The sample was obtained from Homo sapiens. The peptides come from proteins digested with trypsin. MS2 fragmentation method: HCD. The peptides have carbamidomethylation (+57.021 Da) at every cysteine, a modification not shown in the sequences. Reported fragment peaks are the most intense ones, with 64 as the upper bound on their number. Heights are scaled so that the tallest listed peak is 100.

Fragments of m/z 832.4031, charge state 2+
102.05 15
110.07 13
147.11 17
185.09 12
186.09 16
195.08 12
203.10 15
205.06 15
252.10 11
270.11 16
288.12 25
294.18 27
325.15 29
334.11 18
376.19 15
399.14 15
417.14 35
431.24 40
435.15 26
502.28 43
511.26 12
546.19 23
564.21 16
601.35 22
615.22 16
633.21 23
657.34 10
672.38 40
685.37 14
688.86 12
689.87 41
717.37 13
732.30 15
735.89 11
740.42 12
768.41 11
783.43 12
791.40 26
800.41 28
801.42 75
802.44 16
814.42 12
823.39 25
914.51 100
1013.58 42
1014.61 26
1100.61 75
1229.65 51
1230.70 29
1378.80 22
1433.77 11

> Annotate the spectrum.
y1 +K at 147.11, y2 +F at 294.18, y3 +H at 431.24, y4 +A at 502.28, y5 +V at 601.35, y6 +A at 672.38, y7 +E at 801.42, y8 +I at 914.51, y9 +V at 1013.58, y10 +S at 1100.61, y11 +E at 1229.65, y13^2+ +GM[+15.9949] at 717.37, b3 +ETG at 288.12, b4 +M[+15.9949] at 435.15, b5 +E at 564.21, b3-H2O at 270.11, b4-H2O at 417.14, b5-H2O at 546.19, b6-H2O at 633.21, a1 at 102.05, a2 at 203.10, p-H2O^2+ at 823.39, int GM[+15.9949] at 205.06, int GM[+15.9949]E at 334.11, immonium H at 110.07

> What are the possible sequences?
1. ETGM[+15.9949]ESVIEAVAHFK | confident

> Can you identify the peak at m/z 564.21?
What appears at m/z 564.21 is b5, namely the first 5 residues (ETGME), charge 1+.